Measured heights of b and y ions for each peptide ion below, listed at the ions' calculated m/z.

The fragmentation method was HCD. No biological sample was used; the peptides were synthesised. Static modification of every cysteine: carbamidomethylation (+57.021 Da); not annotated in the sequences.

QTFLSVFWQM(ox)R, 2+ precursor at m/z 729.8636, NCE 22
(175.119 8) y1
(230.114 28) b2
(322.154 10) y2
(377.182 18) b3
(450.213 27) y3
(490.266 20) b4
(541.776 5) y8^2
(577.298 9) b5
(615.310 11) y9^2
(636.292 54) y4
(665.834 2) y10^2
(676.366 6) b6
(783.361 100) y5
(823.435 6) b7
(882.429 40) y6
(969.461 87) y7
(1009.514 2) b8
(1082.545 29) y8
(1229.614 31) y9

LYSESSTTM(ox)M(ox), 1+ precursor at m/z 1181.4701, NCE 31
(166.053 10) y1
(277.155 14) b2
(313.089 100) y2
(414.136 62) y3
(515.184 23) y4
(580.261 8) b5
(602.216 11) y5
(689.248 14) y6

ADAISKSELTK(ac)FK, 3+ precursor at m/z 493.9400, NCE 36
(147.113 18) y1
(187.071 57) b2
(258.108 19) b3
(294.181 28) y2
(464.287 27) y3
(511.798 19) y8^2
(555.314 30) y9^2
(565.334 38) y4
(611.856 7) y10^2
(647.374 11) y11^2
(678.419 22) y5
(704.888 5) y12^2
(807.461 22) y6
(894.493 100) y7
(1022.588 11) y8
(1109.620 31) y9

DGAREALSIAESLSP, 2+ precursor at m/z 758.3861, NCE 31
(116.071 68) y1
(203.103 100) y2
(457.241 11) b9^2
(492.759 48) b10^2
(557.280 25) b11^2
(600.274 9) b6
(600.796 16) b12^2
(700.854 8) b14^2
(713.358 26) b7
(800.390 48) b8
(913.474 89) b9
(984.511 40) b10
(1113.553 45) b11
(1200.585 46) b12
(1313.670 50) b13
(1400.702 30) b14

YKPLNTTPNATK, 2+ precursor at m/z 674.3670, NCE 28
(147.113 3) y1
(248.160 3) y2
(292.166 30) b2
(528.788 65) y10^2
(530.293 17) y5
(592.835 10) y11^2
(631.341 5) y6
(732.389 6) y7
(846.432 21) y8
(959.516 7) y9
(1056.568 100) y10
(1100.573 1) b10

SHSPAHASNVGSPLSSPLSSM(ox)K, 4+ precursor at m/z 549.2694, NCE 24
(147.113 2) y1
(225.098 7) b2
(309.143 2) b6^2
(312.130 3) b3
(339.678 56) y6^2
(344.662 2) b7^2
(349.165 1) b11^3
(378.176 7) b12^3
(381.180 3) y3
(383.194 17) y7^2
(410.527 11) b13^3
(426.710 4) y8^2
(445.199 5) b9^2
(448.221 4) b14^3
(468.212 12) y4
(477.232 6) b15^3
(494.733 7) b10^2
(506.243 1) b16^3
(523.244 14) b11^2
(531.779 16) y10^2
(566.760 100) b12^2
(581.296 9) y5
(603.805 2) y12^2
(615.286 8) b13^2
(617.279 1) b6
(671.829 26) b14^2
(678.349 61) y6
(688.316 1) b7
(715.345 9) b15^2
(758.861 6) b16^2
(765.381 14) y7
(852.413 36) y8
(965.497 3) y9
(988.460 2) b10
(1062.550 1) y10
(1132.513 5) b12

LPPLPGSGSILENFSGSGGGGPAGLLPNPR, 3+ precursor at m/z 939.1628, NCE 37
(175.119 8) y1
(211.144 21) b2
(272.172 24) y2
(308.197 33) b3
(386.215 3) y3
(421.281 20) b4
(467.777 5) y9^2
(483.267 100) y4
(518.334 1) b5
(596.352 37) y5
(662.387 2) b7
(709.436 11) y6
(719.409 1) b8
(766.457 34) y7
(806.441 11) b9
(837.494 11) y8
(919.525 17) b10
(934.547 25) y9
(991.568 13) y10
(1032.609 8) b11
(1048.590 16) y11
(1105.611 13) y12
(1161.651 6) b12
(1162.633 20) y13
(1249.665 7) y14
(1275.694 5) b13
(1306.686 14) y15
(1393.718 14) y16
(1540.787 2) y17